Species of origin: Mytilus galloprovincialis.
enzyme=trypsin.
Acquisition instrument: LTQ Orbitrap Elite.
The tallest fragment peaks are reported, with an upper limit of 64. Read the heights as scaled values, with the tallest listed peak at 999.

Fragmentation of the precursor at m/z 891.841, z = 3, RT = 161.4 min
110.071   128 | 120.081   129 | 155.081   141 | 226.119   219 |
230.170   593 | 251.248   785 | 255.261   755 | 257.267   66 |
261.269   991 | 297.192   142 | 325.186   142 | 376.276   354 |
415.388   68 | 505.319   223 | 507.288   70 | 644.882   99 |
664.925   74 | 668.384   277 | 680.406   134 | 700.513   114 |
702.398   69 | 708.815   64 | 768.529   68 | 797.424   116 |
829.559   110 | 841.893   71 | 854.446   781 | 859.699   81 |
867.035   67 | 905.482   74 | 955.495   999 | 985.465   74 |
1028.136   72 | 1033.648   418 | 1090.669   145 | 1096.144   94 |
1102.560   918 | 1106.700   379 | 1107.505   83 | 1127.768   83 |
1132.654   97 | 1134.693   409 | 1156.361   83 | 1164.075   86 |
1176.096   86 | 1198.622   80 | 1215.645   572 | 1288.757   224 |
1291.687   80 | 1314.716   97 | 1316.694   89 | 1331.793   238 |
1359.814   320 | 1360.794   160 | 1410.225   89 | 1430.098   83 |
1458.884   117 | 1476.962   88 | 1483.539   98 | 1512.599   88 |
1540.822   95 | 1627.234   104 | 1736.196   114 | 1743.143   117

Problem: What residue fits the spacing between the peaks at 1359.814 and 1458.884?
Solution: Gap: 99.070 | Match: valine (V) | Residue mass: 99.068

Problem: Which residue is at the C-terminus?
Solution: That is lysine (K).

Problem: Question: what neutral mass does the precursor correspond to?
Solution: 2672.501 Da [(m/z − 1.00728) × 3].

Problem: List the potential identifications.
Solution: (tmt)-IK(tmt)EFGTPGAVLFTGEYEK(tmt) (very strong)

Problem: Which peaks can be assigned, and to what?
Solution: Imm-F at 120.081, internal PG at 155.081, internal PGA at 226.119, cleaved tag at 230.170, internal PGAV at 325.186, y1 at 376.276, y2 at 505.319, b8²⁺ at 644.882, y3 at 668.384, b9²⁺ at 680.406, b2 at 700.513, y4 at 797.424, b3 at 829.559, y5 at 854.446, y6 at 955.495, b5 at 1033.648, y7 at 1102.560, a6 at 1106.700, b6 at 1134.693, y8-NH3 at 1198.622, y8 at 1215.645, b8 at 1288.757, y9 at 1314.716, b9 at 1359.814, b10 at 1458.884

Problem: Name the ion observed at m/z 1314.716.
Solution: Ion: y9. m/z: 1314.716. Corresponds to the last 9 residues (VLFTGEYEK), charge 1+.

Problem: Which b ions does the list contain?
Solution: b2, b3, b5, b6, b8, b9 and b10.

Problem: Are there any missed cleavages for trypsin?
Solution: The missed-cleavage count is 1, with no cut after K2.